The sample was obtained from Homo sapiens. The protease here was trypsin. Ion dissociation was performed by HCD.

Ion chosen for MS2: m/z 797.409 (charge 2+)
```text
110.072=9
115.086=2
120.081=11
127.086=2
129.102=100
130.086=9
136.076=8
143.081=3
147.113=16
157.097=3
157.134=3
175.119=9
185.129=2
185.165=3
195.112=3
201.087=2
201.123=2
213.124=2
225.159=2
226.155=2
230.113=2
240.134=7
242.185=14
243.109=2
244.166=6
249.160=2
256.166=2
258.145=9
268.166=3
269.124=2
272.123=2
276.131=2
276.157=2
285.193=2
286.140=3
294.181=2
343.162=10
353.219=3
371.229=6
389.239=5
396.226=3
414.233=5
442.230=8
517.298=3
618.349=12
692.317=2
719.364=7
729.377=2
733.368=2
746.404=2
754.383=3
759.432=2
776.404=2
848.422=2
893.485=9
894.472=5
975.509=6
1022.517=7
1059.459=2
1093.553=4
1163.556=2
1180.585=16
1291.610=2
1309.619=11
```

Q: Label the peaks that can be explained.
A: 147.113 y1, 276.157 y2, 389.239 y3, 517.298 y4, 618.349 y5, 746.404 y6, 1022.517 y8, 1093.553 y9, 1180.585 y10, 1309.619 y11, 719.364 y12^2, 157.097 b1, 285.193 b2, 414.233 b3, 848.422 b7, 130.086 y1-NH3, 258.145 y2-H2O, 371.229 y3-H2O, 729.377 y6-NH3, 1163.556 y10-NH3, 1291.610 y11-H2O, 268.166 b2-NH3, 396.226 b3-H2O, 129.102 a1, 201.087 int AE, 230.113 int QT, 120.081 imm(F)

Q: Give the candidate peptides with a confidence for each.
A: [Carbamyl]-LKESAEFQTQLEK
P(correct): 99%
Runners-up: none found

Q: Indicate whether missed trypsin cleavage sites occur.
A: 1 (after K2).

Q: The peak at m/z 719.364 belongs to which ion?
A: m/z 719.364 is identified as y12^2, representing the last 12 residues (KESAEFQTQLEK), charge 2+.